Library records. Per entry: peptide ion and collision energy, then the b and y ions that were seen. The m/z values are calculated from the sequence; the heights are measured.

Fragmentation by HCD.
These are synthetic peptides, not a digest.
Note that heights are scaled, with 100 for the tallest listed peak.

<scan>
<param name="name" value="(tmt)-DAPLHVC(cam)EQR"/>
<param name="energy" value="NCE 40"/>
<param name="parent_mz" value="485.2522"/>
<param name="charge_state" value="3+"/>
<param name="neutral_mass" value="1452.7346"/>
<mz_array>175.119 303.178 345.197 382.219 414.693 416.234 431.753 432.220 511.768 513.287 519.761 555.280 592.251 626.371 691.319 763.430 828.378 941.462 1038.515</mz_array>
<intensity_array>24 33 33 19 12 94 3 5 2 45 3 2 62 100 62 3 17 4 1</intensity_array>
<ann>"y1" "y2" "b1" "b5++" "y6++" "b2" "b6++" "y3" "b7++" "b3" "y8++" "y9++" "y4" "b4" "y5" "b5" "y6" "y7" "y8"</ann>
</scan>

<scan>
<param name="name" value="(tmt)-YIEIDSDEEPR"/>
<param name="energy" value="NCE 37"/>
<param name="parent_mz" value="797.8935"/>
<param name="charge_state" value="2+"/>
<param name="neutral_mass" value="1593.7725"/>
<mz_array>175.119 272.172 393.234 401.214 506.318 530.257 635.360 645.284 732.316 748.444 847.343 863.471 950.503 960.427 1065.530 1089.469 1194.573 1202.554 1323.615</mz_array>
<intensity_array>22 100 37 8 16 32 32 1 28 8 4 21 3 7 18 6 8 7 5</intensity_array>
<ann>"y1" "y2" "b1" "y3" "b2" "y4" "b3" "y5" "y6" "b4" "y7" "b5" "b6" "y8" "b7" "y9" "b8" "y10" "b9"</ann>
</scan>

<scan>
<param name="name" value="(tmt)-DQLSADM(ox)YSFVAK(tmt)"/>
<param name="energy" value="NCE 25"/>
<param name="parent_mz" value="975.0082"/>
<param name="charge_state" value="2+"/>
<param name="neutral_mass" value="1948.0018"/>
<mz_array>345.197 376.276 447.313 473.256 546.381 586.340 673.372 693.450 744.409 780.482 859.436 1006.471 1090.580 1169.535 1205.607 1256.567 1276.645 1363.677 1403.635 1476.761 1502.703 1573.741 1604.819</mz_array>
<intensity_array>57 68 73 30 27 56 28 19 26 27 100 10 41 9 12 8 9 24 8 6 16 13 7</intensity_array>
<ann>"b1" "y1" "y2" "b2" "y3" "b3" "b4" "y4" "b5" "y5" "b6" "b7" "y7" "b8" "y8" "b9" "y9" "y10" "b10" "y11" "b11" "b12" "y12"</ann>
</scan>

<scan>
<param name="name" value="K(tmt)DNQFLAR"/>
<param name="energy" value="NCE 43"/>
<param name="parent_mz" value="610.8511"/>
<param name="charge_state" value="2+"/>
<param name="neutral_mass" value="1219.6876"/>
<mz_array>175.119 246.156 358.200 359.240 431.735 473.292 506.309 587.335 634.367 715.394 748.410 862.462 975.546</mz_array>
<intensity_array>100 13 14 8 6 62 10 29 6 64 89 27 12</intensity_array>
<ann>"y1" "y2" "b4++" "y3" "b5++" "b2" "y4" "b3" "y5" "b4" "y6" "b5" "b6"</ann>
</scan>

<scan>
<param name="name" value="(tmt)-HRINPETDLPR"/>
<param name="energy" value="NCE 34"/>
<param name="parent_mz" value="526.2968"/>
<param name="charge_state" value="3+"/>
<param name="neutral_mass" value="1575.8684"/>
<mz_array>175.119 262.169 272.172 375.732 385.256 414.217 488.780 500.283 539.304 596.817 601.330 605.831 653.359 701.886 730.373 750.457 827.426 941.469</mz_array>
<intensity_array>10 3 4 7 42 6 7 2 2 100 8 1 15 3 2 1 6 1</intensity_array>
<ann>"y1" "b2++" "y2" "b4++" "y3" "y7++" "b6++" "y4" "b7++" "b8++" "y5" "y10++" "b9++" "b10++" "y6" "b4" "y7" "y8"</ann>
</scan>

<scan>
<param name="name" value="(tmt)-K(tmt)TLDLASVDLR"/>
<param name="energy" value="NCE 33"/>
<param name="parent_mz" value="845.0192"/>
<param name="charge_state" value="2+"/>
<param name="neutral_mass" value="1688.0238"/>
<mz_array>175.119 288.203 403.230 515.339 550.858 587.428 594.374 643.908 688.476 701.421 757.963 773.452 916.587 1029.671 1100.708 1102.610 1286.808 1401.835</mz_array>
<intensity_array>16 100 2 1 3 10 3 2 3 12 3 20 23 3 2 3 2 24</intensity_array>
<ann>"y1" "y2" "y3" "b5++" "b6++" "b1" "b7++" "b8++" "b2" "b9++" "b10++" "y7" "b4" "b5" "b6" "y10" "b8" "b9"</ann>
</scan>

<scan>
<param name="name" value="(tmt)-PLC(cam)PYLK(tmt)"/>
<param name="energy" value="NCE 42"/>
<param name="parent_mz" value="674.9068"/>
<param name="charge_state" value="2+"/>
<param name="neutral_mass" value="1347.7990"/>
<mz_array>327.223 376.276 440.307 489.360 600.338 652.423 749.476 860.454 909.507</mz_array>
<intensity_array>11 100 65 46 50 17 67 13 15</intensity_array>
<ann>"b1" "y1" "b2" "y2" "b3" "y3" "y4" "b5" "y5"</ann>
</scan>

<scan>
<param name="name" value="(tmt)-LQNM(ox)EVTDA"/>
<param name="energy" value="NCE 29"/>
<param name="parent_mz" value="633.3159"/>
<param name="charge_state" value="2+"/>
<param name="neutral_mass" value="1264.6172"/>
<mz_array>205.082 306.130 343.254 405.198 471.313 585.356 732.391 861.434 960.502 1061.550</mz_array>
<intensity_array>24 30 5 4 15 29 25 100 67 17</intensity_array>
<ann>"y2" "y3" "b1" "y4" "b2" "b3" "b4" "b5" "b6" "b7"</ann>
</scan>

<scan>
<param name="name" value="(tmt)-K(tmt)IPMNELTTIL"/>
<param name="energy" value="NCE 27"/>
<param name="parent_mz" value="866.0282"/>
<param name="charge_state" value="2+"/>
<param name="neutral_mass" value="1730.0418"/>
<mz_array>245.186 346.234 447.281 521.828 586.349 587.428 642.891 693.415 700.512 743.939 800.481 928.605 1031.544 1042.648 1171.691 1284.775 1385.823</mz_array>
<intensity_array>5 1 1 3 22 5 40 62 16 100 44 1 1 1 3 5 3</intensity_array>
<ann>"y2" "y3" "y4" "b5++" "b6++" "b1" "b7++" "b8++" "b2" "b9++" "b10++" "b4" "y9" "b5" "b6" "b7" "b8"</ann>
</scan>

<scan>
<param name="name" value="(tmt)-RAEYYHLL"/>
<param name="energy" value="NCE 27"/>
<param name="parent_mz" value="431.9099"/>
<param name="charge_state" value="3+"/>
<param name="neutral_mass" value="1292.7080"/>
<mz_array>132.102 245.186 293.679 375.211 456.742 525.272 581.814 912.478</mz_array>
<intensity_array>2 8 1 2 27 100 4 7</intensity_array>
<ann>"y1" "y2" "b3++" "b4++" "b5++" "b6++" "b7++" "b5"</ann>
</scan>

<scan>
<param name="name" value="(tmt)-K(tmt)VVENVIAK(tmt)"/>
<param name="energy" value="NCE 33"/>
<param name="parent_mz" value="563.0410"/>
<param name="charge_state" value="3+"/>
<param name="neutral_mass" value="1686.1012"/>
<mz_array>280.702 294.218 343.752 376.276 393.286 447.313 457.807 514.829 560.397 564.363 587.428 620.905 656.424 659.465 686.497 773.508 785.565 902.551 914.608 1001.619 1028.651 1100.688 1127.719 1240.803</mz_array>
<intensity_array>1 6 19 20 33 56 38 78 59 100 3 35 10 9 2 10 2 8 2 3 3 2 2 1</intensity_array>
<ann>"y3++" "b1++" "b2++" "y1" "b3++" "y2" "b4++" "b5++" "y3" "b6++" "b1" "b7++" "b8++" "y4" "b2" "y5" "b3" "y6" "b4" "y7" "b5" "y8" "b6" "b7"</ann>
</scan>

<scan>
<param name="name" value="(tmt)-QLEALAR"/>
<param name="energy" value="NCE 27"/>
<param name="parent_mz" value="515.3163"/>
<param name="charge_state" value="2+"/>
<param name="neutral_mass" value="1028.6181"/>
<mz_array>175.119 246.156 358.229 359.240 430.277 471.313 559.320 600.355 671.393 672.404 784.477 855.514</mz_array>
<intensity_array>100 5 38 7 65 17 12 61 49 37 44 46</intensity_array>
<ann>"y1" "y2" "b1" "y3" "y4" "b2" "y5" "b3" "b4" "y6" "b5" "b6"</ann>
</scan>

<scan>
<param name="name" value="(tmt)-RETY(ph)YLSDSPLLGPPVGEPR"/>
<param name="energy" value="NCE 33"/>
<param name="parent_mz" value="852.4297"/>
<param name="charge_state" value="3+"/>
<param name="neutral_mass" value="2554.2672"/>
<mz_array>175.119 272.172 327.682 376.208 386.271 404.719 430.199 458.236 511.731 515.314 557.304 566.330 568.273 611.789 654.357 669.302 712.818 751.410 761.345 808.431 817.887 859.391 874.429 902.940 921.515 1022.455 1034.599 1049.527 1131.652 1135.539 1142.559 1218.684 1222.571 1333.711 1337.598 1420.743 1424.630 1634.766 1747.851 1804.872</mz_array>
<intensity_array>5 30 4 33 2 2 6 7 13 3 3 9 15 7 18 61 54 61 28 100 54 3 14 13 34 4 12 1 21 5 1 8 2 2 9 4 7 2 2 2</intensity_array>
<ann>"y1" "y2" "y6++" "y7++" "b1" "y8++" "b4++" "y4" "b5++" "b2" "y5" "y11++" "b6++" "b7++" "y6" "b8++" "b9++" "y7" "b10++" "y8" "b11++" "b4" "b12++" "b13++" "y9" "b5" "y10" "b16++" "y11" "b6" "b18++" "y12" "b7" "y13" "b8" "y14" "b9" "b11" "b12" "b13"</ann>
</scan>

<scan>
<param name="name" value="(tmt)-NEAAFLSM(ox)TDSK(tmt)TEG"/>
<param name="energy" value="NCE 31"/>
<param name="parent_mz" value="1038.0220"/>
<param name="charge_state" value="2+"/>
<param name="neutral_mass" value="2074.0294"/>
<mz_array>344.213 473.256 544.293 615.330 663.387 750.419 762.398 865.446 875.482 885.461 935.985 962.514 966.494 1000.506 1109.550 1113.530 1200.562 1210.598 1313.646 1325.625 1460.714 1531.751 1602.788</mz_array>
<intensity_array>31 71 66 81 12 100 76 24 59 19 12 27 22 24 5 7 22 3 10 17 8 7 3</intensity_array>
<ann>"b1" "b2" "b3" "b4" "y4" "y5" "b5" "y6" "b6" "b12++" "b13++" "b7" "y7" "b14++" "b8" "y8" "y9" "b9" "y10" "b10" "y11" "y12" "y13"</ann>
</scan>